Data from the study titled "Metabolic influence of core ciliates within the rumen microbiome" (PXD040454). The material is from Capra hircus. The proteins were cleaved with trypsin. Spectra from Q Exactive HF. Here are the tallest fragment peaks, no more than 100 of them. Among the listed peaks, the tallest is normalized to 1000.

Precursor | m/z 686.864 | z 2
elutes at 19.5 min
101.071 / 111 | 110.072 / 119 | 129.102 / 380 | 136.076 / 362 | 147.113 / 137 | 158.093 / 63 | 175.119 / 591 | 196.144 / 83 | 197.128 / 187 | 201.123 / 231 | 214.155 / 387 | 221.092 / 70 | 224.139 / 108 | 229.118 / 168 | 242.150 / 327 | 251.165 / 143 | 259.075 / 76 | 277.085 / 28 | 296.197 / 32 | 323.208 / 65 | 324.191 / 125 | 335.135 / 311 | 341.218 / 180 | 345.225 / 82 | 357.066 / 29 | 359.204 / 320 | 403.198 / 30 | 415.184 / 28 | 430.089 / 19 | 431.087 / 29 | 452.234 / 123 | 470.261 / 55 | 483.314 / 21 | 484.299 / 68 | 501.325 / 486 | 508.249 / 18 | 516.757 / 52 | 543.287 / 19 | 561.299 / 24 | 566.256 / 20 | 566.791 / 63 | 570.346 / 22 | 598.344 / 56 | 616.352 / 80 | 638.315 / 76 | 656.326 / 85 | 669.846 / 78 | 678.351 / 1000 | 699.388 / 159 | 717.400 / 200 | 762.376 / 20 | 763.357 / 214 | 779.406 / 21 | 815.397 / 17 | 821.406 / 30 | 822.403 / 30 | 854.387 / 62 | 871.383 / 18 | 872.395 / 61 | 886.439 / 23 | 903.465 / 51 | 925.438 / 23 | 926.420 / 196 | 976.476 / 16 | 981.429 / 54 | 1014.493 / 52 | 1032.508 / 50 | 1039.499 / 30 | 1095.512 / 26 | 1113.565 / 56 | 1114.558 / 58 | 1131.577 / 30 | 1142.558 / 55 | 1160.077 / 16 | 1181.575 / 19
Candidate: QLVEADTN[Deamidated]GLRR (99%)
Mods: deamidation on N8
Molecular formula: C56H97N19O21
Monoisotopic mass: 1371.7106 Da
Share of listed intensity explained: 64%
Protein's organism: Capra hircus
Precursor neutral mass: 1371.713 Da
Annotation:
p-NH3++ 678.351
y1 175.119
y4 501.325
a2 214.155
b2 242.150
y6++ 359.204
int. VE-CO 201.123
y6 717.400
b3 341.218
int. VE 229.118
y6-H2O 699.388
b3-NH3 324.191
y8++ 452.234
a1 101.071
b2-H2O 224.139
b6 656.326
y5 616.352
b6-H2O 638.315
y4-NH3 484.299
b3-H2O 323.208
y1-NH3 158.093
b8-H2O 854.387
b8 872.395
y10-NH3 1114.558
y10-H2O 1113.565
b4 470.261
y9++ 516.757
y9-H2O 1014.493
y8 903.465
y9 1032.508
y10 1131.577
int. VEAD 415.184
y8-NH3 886.439
y4-H2O 483.314
b11-NH3 1181.575
y9-NH3++ 508.249
y7-NH3 815.397